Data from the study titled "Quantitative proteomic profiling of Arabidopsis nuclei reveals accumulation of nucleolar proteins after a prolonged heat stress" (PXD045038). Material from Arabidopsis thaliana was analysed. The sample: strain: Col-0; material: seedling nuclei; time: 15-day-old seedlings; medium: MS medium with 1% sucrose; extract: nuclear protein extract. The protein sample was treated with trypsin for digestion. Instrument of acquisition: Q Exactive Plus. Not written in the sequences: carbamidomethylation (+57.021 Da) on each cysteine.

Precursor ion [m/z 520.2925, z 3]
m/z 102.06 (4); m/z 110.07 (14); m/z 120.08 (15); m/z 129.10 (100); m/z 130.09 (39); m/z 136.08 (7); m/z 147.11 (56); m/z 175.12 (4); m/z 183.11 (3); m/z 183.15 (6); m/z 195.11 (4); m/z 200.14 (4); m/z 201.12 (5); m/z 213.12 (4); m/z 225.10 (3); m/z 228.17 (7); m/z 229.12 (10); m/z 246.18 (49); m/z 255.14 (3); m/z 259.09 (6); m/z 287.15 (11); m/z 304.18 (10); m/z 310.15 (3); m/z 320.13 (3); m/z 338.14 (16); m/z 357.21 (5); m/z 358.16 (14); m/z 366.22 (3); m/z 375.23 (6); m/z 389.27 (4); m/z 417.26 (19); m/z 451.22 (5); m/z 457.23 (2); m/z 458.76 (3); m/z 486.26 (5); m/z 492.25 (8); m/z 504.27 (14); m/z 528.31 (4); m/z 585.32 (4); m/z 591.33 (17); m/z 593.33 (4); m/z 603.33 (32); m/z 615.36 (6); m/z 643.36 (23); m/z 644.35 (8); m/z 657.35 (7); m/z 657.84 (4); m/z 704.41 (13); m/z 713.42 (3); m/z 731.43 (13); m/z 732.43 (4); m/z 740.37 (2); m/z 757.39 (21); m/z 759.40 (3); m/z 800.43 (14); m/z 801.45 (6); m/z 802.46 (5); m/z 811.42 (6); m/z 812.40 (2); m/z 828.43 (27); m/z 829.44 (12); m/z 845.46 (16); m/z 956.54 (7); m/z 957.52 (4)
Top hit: FRLPENAKVEEVK [99%]
PTMs: none | Elemental formula: C70H115N19O21 | Precursor error: +2.7 ppm | Matched intensity: 74% | Backbone bonds with an ion: 10 of 12 | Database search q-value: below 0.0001 | Source protein: 17.4 kDa class I heat shock protein (HSP17.4A, P19036) | Position in protein: 115-127 | Precursor neutral mass: 1557.856 Da
Explained peaks: 147.11 = y1+; 246.18 = y2+; 375.23 = y3+; 504.27 = y4+; 603.33 = y5+; 731.43 = y6+; 366.22 = y6++; 802.46 = y7+; 458.76 = y8++; 304.18 = b2+; 417.26 = b3+; 643.36 = b5+; 757.39 = b6+; 828.43 = b7+; 956.54 = b8+; 528.31 = b9++; 657.35 = b11++; 129.10 = y1-H2O+; 130.09 = y1-NH3+; 228.17 = y2-H2O+; 357.21 = y3-H2O+; 486.26 = y4-H2O+; 585.32 = y5-H2O+; 713.42 = y6-H2O+; 287.15 = b2-NH3+; 740.37 = b6-NH3+; 811.42 = b7-NH3+; 389.27 = a3+; 615.36 = a5+; 200.14 = internal AK; 201.12 = internal VE-CO; 229.12 = internal VE; 259.09 = internal EE; 358.16 = internal VEE; 102.06 = imm E; 120.08 = imm F